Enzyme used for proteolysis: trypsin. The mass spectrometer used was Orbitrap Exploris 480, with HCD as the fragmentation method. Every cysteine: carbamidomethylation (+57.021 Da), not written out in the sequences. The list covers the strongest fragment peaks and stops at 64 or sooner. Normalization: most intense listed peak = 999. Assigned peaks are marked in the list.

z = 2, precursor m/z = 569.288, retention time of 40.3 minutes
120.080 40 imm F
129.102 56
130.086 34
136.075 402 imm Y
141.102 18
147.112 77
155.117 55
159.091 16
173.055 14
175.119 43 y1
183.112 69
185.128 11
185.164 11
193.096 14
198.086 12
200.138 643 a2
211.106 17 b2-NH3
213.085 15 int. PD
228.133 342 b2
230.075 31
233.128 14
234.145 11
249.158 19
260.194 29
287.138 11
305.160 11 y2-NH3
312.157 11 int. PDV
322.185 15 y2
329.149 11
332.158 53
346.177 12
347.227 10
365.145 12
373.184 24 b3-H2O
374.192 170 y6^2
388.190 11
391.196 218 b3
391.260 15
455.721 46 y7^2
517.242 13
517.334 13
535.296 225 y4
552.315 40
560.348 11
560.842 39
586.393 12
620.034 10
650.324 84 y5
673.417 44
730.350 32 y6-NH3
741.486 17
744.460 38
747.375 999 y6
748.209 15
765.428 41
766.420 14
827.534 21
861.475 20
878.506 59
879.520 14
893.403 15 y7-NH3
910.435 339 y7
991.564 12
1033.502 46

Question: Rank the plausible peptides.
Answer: NLYPDVNFR (confidence 0.99)